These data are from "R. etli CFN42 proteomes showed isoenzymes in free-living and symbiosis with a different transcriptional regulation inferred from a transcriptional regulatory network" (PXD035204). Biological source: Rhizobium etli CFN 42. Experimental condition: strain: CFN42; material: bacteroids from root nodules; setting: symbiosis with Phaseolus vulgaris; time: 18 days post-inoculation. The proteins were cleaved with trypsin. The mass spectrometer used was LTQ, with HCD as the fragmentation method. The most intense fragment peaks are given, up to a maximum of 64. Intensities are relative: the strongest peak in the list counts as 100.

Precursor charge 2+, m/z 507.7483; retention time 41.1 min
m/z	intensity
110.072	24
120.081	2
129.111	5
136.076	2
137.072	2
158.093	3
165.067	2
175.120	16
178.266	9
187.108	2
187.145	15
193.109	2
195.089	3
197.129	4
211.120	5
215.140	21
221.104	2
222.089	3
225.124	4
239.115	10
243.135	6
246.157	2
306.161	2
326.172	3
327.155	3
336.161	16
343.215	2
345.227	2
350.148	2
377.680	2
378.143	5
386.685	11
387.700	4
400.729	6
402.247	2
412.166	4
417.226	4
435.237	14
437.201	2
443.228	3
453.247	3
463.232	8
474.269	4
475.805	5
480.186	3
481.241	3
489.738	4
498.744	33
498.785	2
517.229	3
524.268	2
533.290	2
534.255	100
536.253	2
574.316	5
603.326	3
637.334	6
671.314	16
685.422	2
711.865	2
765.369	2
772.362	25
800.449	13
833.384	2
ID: ELTHPMMR (99%)
Modified residues: none
Calculated monoisotopic mass: 1013.4787 Da
Precursor mass error: +3.3 ppm
Bond coverage: 7 of 7
Neutral mass: 1013.482 Da
Fragment matches:
110.072	24	imm. H
120.081	2	?
129.111	5	?
136.076	2	?
137.072	2	?
158.093	3	y_1-NH3
165.067	2	?
175.120	16	y_1
178.266	9	?
187.108	2	?
187.145	15	?
193.109	2	?
195.089	3	?
197.129	4	?
211.120	5	int(TH-CO)
215.140	21	a_2
221.104	2	int(TH-H2O)
222.089	3	?
225.124	4	b_2-H2O
239.115	10	int(TH)
243.135	6	b_2
246.157	2	?
306.161	2	y_2
326.172	3	b_3-H2O
327.155	3	?
336.161	16	y_5++
343.215	2	?
345.227	2	?
350.148	2	?
377.680	2	y_6-H2O++
378.143	5	?
386.685	11	y_6++
387.700	4	?
400.729	6	?
402.247	2	?
412.166	4	?
417.226	4	?
435.237	14	?
437.201	2	y_3
443.228	3	y_7++
453.247	3	a_4
463.232	8	b_4-H2O
474.269	4	?
475.805	5	?
480.186	3	?
481.241	3	b_4
489.738	4	?
498.744	33	p-H2O++
498.785	2	?
517.229	3	y_4-NH3
524.268	2	?
533.290	2	?
534.255	100	y_4
536.253	2	?
574.316	5	?
603.326	3	?
637.334	6	?
671.314	16	y_5
685.422	2	?
711.865	2	?
765.369	2	?
772.362	25	y_6
800.449	13	?
833.384	2	?